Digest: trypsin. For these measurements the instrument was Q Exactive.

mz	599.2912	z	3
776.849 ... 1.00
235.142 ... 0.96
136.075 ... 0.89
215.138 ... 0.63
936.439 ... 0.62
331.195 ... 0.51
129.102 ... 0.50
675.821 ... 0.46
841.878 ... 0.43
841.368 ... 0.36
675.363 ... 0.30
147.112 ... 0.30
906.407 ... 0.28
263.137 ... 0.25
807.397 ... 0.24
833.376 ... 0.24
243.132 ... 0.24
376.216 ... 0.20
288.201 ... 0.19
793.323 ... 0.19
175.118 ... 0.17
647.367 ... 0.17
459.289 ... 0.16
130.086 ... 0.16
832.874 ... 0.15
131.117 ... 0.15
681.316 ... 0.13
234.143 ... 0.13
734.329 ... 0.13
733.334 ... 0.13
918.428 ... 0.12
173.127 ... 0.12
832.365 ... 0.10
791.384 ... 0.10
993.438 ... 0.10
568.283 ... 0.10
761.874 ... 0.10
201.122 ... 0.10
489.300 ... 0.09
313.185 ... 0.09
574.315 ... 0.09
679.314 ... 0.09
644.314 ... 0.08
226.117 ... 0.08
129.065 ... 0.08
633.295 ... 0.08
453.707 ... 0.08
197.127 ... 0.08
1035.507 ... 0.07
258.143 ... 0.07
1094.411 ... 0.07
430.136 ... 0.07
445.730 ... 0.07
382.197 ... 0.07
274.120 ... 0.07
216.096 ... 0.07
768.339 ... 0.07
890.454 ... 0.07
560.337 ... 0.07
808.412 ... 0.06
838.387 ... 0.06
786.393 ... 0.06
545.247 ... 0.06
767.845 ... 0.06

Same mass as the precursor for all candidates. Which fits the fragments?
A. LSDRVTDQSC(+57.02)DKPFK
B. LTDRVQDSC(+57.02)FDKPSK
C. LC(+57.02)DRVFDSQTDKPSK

Option C.

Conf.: 0.99
Annotated peaks:
m/z 331.195: y3+
m/z 129.102: y1-H2O+
m/z 675.363: y6+
m/z 147.112: y1+
m/z 906.407: b7+
m/z 833.376: y14-NH3++
m/z 459.289: y4+
m/z 130.086: y1-NH3+
m/z 234.143: y2+
m/z 733.334: b12++
m/z 791.384: b6+
m/z 993.438: b8+
m/z 761.874: y13++
m/z 313.185: y3-H2O+
m/z 574.315: y5+
m/z 644.314: b5+
m/z 453.707: b7++
m/z 445.730: y8++
m/z 274.120: b2+
m/z 890.454: y8+
m/z 786.393: y7-NH3+
m/z 545.247: b4+
Likely interfering peptide: YVEC(+57.02)SALTQK (2+), giving b2+ 263.137, y3+ 376.216, y4+ 489.300, y5+ 560.337, y6+ 647.367, y7+ 807.397, y8+ 936.439, y9+ 1035.507